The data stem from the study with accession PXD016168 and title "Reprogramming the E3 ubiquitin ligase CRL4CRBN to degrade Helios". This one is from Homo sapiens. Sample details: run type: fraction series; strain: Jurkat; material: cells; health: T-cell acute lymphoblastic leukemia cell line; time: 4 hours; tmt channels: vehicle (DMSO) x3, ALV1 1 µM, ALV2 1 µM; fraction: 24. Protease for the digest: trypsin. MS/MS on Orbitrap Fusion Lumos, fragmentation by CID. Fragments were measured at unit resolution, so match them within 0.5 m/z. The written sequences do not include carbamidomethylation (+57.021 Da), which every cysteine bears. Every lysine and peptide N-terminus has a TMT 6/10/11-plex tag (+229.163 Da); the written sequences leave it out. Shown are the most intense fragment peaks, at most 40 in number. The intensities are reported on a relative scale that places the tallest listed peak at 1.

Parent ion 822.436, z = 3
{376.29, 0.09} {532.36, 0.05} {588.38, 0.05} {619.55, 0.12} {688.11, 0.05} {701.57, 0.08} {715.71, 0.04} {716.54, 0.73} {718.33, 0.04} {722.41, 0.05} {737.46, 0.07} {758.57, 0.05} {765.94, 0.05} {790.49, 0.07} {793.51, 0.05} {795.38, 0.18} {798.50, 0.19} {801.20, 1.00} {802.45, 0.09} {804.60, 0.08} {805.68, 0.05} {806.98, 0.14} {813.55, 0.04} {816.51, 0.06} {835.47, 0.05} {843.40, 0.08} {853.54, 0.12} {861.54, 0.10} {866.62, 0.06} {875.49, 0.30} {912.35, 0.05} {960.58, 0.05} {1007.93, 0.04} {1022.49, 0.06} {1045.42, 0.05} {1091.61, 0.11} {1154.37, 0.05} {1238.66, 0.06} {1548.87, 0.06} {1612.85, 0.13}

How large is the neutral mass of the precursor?
Computed: 2464.286 Da. Method: (m/z − 1.00728) × 3.

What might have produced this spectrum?
  STGLLDSGMFM[Oxidation]NIHPSGVK 0.98

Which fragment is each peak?
716.54	y5+
875.49	b14++
798.50	b6-H2O+
806.98	b13++
1612.85	b13+
853.54	y6+
619.55	y4+
1091.61	b9+
376.29	y1+
701.57	b5+
866.62	b14-H2O++
1238.66	b10+
588.38	b4+
960.58	b8+
532.36	y3+
688.11	y10++
835.47	y6-H2O+
1045.42	b18++

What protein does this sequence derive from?
Nuclear receptor subfamily 2 group C member 1 (NR2C1, P13056), residues 232 to 250.

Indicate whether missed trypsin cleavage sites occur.
None present.

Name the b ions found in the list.
b4, b5, b8, b9, b10, b13, b14 and b18.